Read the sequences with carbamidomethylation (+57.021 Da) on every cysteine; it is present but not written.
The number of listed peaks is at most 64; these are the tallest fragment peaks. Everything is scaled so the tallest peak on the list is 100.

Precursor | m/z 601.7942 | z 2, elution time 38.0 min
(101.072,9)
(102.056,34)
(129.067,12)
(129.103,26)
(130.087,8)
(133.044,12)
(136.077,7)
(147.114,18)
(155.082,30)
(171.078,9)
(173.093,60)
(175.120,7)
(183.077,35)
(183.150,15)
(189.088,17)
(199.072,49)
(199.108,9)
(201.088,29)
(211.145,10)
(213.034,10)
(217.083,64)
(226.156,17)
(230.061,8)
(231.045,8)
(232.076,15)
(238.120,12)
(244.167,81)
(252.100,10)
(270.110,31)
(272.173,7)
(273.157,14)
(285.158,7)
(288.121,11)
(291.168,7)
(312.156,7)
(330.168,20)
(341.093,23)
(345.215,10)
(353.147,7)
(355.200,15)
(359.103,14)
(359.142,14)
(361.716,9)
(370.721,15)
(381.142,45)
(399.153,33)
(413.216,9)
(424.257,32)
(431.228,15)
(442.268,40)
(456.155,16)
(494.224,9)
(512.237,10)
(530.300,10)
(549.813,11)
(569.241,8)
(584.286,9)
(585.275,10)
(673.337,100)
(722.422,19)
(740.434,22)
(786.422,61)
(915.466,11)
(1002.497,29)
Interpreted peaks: 147.114 y1 +K; 244.167 y2 +P; 345.215 y3 +T; 442.268 y4 +P; 673.337 y6 +AC; 786.422 y7 +L; 915.466 y8 +E; 1002.497 y9 +S; 201.088 b2 +EA; 288.121 b3 +S; 129.103 y1-18; 130.087 y1-17; 226.156 y2-18; 424.257 y4-18; 584.286 y5-18; 585.275 y5-17; 183.077 b2-18; 270.110 b3-18; 399.153 b4-18; 512.237 b5-18; 102.056 a1; 173.093 a2; 189.088 SE-28 internal; 199.072 SE-18 internal; 199.108 PT internal; 217.083 SE internal; 232.076 AC internal; 312.156 SEL-18 internal; 330.168 SEL internal; 359.142 CPT internal; 133.044 Imm-C(cam)
Suggested sequence: EASELACPTPK (99%)
PTMs: only the fixed ones
Calculated mass: 1201.5649 Da
Error: +7.4 ppm
Organism: Homo sapiens
Order taken from the database: E1-A2, A6-C7

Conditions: The sample material stems from Homo sapiens. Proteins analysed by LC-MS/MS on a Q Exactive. Sample details: method: Q Exactive, LC-MS/MS. Fragmented by HCD.